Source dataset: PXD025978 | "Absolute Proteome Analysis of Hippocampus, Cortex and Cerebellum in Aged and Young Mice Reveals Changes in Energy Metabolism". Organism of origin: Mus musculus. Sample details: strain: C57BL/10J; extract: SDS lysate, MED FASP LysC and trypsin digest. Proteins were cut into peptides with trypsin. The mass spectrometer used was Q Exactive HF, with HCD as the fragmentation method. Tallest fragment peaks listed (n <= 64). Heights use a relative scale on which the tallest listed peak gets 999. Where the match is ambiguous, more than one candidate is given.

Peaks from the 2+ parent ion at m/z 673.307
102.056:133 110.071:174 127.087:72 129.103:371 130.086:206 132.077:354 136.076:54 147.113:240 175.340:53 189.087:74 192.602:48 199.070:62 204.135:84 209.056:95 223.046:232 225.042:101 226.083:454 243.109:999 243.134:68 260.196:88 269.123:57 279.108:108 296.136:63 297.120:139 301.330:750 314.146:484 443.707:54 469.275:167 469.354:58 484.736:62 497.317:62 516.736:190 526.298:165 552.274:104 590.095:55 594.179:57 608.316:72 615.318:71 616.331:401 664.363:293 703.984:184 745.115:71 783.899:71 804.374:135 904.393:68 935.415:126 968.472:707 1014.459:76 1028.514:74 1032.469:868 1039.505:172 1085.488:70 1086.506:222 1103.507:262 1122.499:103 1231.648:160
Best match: NQAPMMM(ox)GPPQK (confidence 55%); alternatively NQAPMM(ox)MGPPQK (confidence 40%)
Same sequence; the site is what is uncertain.
Protein: Diacylglycerol kinase gamma (Dgkg, Q91WG7) | Organism: Mus musculus
Ion assignments for the leading candidate: y1-H2O (129.103), y1-NH3 (130.086), y1 (147.113), b2-NH3 (226.083), b2 (243.109), b3-H2O (296.136), b3-NH3 (297.120), b3 (314.146), y4 (469.275), y9-CH4SO 2+ (484.736), y9 2+ (516.736), y5 (526.298), y7 (804.374), y8 (935.415), y9-CH4SO (968.472), y9 (1032.469), y10-CH4SO (1039.505), y10 (1103.507)